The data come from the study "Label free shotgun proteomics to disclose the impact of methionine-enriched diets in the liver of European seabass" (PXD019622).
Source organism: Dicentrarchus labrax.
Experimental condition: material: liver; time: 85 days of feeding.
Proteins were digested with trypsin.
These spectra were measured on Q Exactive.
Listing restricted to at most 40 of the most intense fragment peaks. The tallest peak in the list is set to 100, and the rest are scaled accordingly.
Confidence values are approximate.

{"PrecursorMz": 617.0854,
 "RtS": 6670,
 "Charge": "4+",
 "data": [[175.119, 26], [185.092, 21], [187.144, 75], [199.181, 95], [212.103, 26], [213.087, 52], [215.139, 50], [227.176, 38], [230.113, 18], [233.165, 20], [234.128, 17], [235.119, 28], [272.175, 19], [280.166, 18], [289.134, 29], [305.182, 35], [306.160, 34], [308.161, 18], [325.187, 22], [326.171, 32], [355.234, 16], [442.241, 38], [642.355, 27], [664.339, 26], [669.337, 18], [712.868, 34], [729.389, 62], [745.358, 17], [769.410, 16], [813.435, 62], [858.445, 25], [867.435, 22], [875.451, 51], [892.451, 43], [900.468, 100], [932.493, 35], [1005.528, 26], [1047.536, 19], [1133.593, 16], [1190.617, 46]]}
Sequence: LLQTLFPDLPHGGALYSSLHSAK
How sure: secure
Elemental formula: C114H177N29O32; Backbone bonds with an ion: 14 of 22; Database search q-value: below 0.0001; Species: Dicentrarchus labrax; Neutral mass: 2464.312 Da
Labelled peaks: a_2+ at 199.181; int TL-CO at 187.144; y_7+ at 729.389; int PD at 213.087; y_17++ at 875.451; int TL at 215.139; y_12+ at 1190.617; y_8+ at 892.451; b_2+ at 227.176; y_4+ at 442.241; y_3+ at 305.182; y_14++ at 712.868; int PDL at 326.171; int PH at 235.119; y_6+ at 642.355; int QT-H2O at 212.103; y_13++ at 664.339; y_9+ at 1005.528; int PD-CO at 185.092; y_20-NH3++ at 1047.536; int QT at 230.113; y_15++ at 769.410; y_11+ at 1133.593; b_3+ at 355.234